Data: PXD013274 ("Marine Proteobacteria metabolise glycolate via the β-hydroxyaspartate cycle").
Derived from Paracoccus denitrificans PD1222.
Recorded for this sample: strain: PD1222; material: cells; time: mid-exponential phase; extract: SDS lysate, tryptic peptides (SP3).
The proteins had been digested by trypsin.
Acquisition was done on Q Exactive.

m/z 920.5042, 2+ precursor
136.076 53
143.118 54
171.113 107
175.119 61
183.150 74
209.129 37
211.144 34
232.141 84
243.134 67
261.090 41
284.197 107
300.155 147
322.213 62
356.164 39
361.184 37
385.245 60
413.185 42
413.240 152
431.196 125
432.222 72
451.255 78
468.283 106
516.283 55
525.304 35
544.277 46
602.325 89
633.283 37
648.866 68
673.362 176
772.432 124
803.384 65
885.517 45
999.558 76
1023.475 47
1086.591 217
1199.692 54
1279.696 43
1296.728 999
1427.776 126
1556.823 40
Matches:
1. LGIEMPISNLVAGLAEGR	99%
Mods: none | Molecular formula: C80H138N22O25S | Mass error: +0.8 ppm | Explained intensity: 84% | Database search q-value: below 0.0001 | Protein: Glycerol-3-phosphate dehydrogenase [NAD(P)+] (gpsA, A1B3J7) | Position in protein: 279-296 | Taxon: Paracoccus denitrificans | Observed mass: 1838.994 Da | Order taken from the database: L1-G2, P6-I7, G13-L14
What each peak is: 143.118: a2 | 171.113: b2 | 175.119: y1 | 183.150: int(PI-CO) | 211.144: int(PI) | 232.141: y2 | 243.134: int(IE) | 261.090: int(EM) | 284.197: b3 | 300.155: int(GIE) | 361.184: y3 | 385.245: a4 | 413.240: b4 | 431.196: int(GIEM) | 432.222: y4 | 516.283: a5 | 525.304: int(PISNL) | 544.277: b5 | 602.325: y6 | 648.866: y13++ | 673.362: y7 | 772.432: y8 | 885.517: y9 | 999.558: y10 | 1086.591: y11 | 1279.696: y13-NH3 | 1296.728: y13 | 1427.776: y14 | 1556.823: y15